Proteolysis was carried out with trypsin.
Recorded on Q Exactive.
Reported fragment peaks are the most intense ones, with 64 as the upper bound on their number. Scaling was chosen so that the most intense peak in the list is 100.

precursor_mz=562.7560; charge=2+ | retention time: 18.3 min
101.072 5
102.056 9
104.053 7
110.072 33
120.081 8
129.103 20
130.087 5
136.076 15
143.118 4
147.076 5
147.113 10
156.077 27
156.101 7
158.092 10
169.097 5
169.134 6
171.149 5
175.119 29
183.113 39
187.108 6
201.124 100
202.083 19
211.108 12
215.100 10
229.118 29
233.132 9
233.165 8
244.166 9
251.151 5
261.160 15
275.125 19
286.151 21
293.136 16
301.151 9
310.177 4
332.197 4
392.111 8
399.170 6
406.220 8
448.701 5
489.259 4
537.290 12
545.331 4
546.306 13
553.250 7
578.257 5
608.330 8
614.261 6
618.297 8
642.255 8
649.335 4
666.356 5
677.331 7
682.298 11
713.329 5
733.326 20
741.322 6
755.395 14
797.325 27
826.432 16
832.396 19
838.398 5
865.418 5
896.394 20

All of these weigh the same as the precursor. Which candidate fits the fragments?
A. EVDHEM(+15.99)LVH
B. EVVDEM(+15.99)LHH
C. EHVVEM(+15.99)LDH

Answer: B

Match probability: 99%
Ions assigned: a1 (102.06) | imm M (104.05) | imm H (110.07) | y1 (156.08) | a2 (201.12) | b2-H2O (211.11) | b2 (229.12) | y2-H2O (275.13) | y2 (293.14) | b3-H2O (310.18) | internal DEM(+15.99) (392.11) | y6++ (399.17) | y3 (406.22) | y7++ (448.70) | y4-CH4SO (489.26) | y4 (553.25) | y5-CH4SO (618.30) | y5 (682.30) | y6-CH4SO (733.33) | y6 (797.33) | y7-CH4SO (832.40) | y7 (896.39)